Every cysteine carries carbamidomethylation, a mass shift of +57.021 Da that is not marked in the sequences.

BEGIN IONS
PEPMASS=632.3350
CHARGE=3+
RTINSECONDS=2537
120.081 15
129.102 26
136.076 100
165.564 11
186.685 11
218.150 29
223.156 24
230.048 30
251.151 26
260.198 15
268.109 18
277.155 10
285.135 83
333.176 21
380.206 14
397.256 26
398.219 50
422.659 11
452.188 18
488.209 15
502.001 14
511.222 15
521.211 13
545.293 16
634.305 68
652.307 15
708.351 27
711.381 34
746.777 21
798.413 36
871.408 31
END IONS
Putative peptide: FHIFYYLLSGAGEHLK 0.99
Calculated mass: 1893.9778 Da; Intensity explained: 63%; Cleavages seen: 9 of 15; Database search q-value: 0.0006; Protein: Myosin-9 (MYH9, P35579); Location: 274-289; Cleavage: one end was not made by the enzyme
Peak labels:
120.081 → imm(F)
129.102 → y1-H2O
136.076 → imm(Y)
223.156 → int. HI-CO
251.151 → int. HI
260.198 → y2
277.155 → int. YL
285.135 → b2
380.206 → b3-H2O
397.256 → y3
398.219 → b3
545.293 → b4
708.351 → b5
711.381 → y7
798.413 → y8
871.408 → b6

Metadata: Biological source: Homo sapiens. Enzymatic digestion was performed using trypsin. Acquisition: HCD on Q Exactive Plus.